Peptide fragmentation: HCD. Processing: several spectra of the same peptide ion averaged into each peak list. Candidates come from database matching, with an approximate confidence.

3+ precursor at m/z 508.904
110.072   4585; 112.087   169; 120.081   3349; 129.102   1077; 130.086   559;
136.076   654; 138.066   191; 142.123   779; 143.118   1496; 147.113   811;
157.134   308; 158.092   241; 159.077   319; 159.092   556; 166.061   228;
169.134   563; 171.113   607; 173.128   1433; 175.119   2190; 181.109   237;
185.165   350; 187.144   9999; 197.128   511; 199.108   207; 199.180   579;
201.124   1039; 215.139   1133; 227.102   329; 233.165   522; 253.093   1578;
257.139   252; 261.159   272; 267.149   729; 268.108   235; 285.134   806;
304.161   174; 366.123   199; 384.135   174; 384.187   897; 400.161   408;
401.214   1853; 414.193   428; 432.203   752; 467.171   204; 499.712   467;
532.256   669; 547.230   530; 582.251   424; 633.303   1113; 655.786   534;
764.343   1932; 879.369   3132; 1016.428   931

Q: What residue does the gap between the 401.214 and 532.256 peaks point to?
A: The peaks are 131.042 apart, matching methionine (M) with residue mass 131.040.

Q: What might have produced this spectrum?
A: {"TIFFHDMTMPER": "99%"}

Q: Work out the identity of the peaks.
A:
imm. H 110.072
imm. R-NH3 112.087
imm. F 120.081
y1-NH3 158.092
y1 175.119
a2 187.144
b2-H2O 197.128
internal PE-CO 199.108
b2 215.139
internal PE 227.102
internal IF-CO 233.165
internal HD 253.093
internal FH-CO 257.139
internal IF 261.159
internal FH 285.134
y2 304.161
internal HDM 384.135
y3-NH3 384.187
internal FHD 400.161
y3 401.214
internal FFH 432.203
y8-H2O 2+ 499.712
y4 532.256
internal FFHD 547.230
y9 2+ 582.251
y5 633.303
y10 2+ 655.786
y6 764.343
y7 879.369
y8 1016.428